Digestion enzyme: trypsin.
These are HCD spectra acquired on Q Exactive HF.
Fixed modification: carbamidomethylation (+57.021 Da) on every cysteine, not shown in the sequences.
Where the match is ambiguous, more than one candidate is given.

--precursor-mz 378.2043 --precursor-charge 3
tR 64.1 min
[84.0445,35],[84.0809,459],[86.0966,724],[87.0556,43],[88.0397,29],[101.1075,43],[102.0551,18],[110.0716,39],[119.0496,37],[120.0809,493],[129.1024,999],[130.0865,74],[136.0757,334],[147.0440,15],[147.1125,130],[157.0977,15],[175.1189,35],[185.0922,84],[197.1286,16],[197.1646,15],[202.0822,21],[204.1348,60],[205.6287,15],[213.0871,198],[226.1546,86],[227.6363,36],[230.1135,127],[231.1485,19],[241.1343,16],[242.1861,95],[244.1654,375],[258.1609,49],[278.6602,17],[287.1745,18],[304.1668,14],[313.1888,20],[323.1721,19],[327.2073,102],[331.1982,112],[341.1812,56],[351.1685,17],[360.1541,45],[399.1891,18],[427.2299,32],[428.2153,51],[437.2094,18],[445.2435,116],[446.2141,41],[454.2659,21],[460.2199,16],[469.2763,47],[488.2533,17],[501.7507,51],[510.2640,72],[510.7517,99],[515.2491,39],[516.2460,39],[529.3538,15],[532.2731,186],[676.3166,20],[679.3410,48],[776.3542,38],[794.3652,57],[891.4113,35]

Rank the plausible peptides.
LKPDFSNSPK [very high, 99%]

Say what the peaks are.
[(84.0809, "imm. K-NH3"), (86.0966, "imm. L/I"), (87.0556, "imm. N"), (88.0397, "imm. D"), (101.1075, "imm. K"), (120.0809, "imm. F"), (129.1024, "y1-H2O"), (130.0865, "y1-NH3"), (147.1125, "y1"), (157.0977, "y3-H2O^2"), (185.0922, "int. SP"), (202.0822, "int. SN"), (213.0871, "int. PD"), (226.1546, "y2-H2O"), (227.6363, "b4^2"), (242.1861, "b2"), (244.1654, "y2"), (313.1888, "y3-H2O"), (331.1982, "y3"), (341.1812, "int. KPD"), (360.1541, "int. PDF"), (427.2299, "y4-H2O"), (428.2153, "y4-NH3"), (437.2094, "y8-H2O^2"), (445.2435, "y4"), (446.2141, "y8^2"), (454.2659, "b4"), (488.2533, "int. KPDF"), (501.7507, "y9-NH3^2"), (510.2640, "y9^2"), (515.2491, "y5-NH3"), (532.2731, "y5"), (679.3410, "y6"), (776.3542, "y7-H2O"), (794.3652, "y7")]

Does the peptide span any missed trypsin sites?
The peptide contains none.

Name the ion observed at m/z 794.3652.
You are looking at y7 at m/z 794.3652, which corresponds to the last 7 residues (DFSNSPK), charge 1+.